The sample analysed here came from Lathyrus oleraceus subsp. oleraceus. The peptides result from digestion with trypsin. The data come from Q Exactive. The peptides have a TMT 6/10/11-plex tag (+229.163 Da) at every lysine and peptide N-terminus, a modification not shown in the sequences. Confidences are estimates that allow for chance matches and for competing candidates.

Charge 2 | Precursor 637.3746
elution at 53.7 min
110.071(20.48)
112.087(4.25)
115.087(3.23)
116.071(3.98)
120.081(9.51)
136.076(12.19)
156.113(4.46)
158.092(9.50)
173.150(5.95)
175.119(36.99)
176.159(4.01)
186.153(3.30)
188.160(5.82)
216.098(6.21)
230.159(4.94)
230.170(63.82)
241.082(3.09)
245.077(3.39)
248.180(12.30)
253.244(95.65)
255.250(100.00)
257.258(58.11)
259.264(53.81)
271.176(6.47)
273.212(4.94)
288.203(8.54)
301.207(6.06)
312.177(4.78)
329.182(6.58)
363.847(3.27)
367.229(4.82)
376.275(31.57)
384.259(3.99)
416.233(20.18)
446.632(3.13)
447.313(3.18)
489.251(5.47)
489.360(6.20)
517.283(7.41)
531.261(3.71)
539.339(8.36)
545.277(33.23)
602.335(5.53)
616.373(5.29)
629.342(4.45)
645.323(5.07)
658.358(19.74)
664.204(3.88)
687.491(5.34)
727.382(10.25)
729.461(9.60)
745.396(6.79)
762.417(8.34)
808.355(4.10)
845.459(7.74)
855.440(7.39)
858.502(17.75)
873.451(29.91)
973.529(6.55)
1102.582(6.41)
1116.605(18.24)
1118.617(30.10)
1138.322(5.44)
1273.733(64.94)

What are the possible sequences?
ADEISQIIR
Confidence in the match: good, 90%
Alternative assignments: none

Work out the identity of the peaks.
175.119: y1
288.203: y2
616.373: y5
729.461: y6
858.502: y7
973.529: y8
301.207: b1
416.233: b2
545.277: b3
658.358: b4
745.396: b5
873.451: b6
158.092: y1-NH3
271.176: y2-NH3
384.259: y3-NH3
727.382: b5-H2O
855.440: b6-H2O
273.212: a1
517.283: a3
845.459: a6
1273.733: prec
329.182: internal ISQ
112.087: immonium R-NH3
230.170: tag ion

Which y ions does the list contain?
y1, y2, y5, y6, y7 and y8.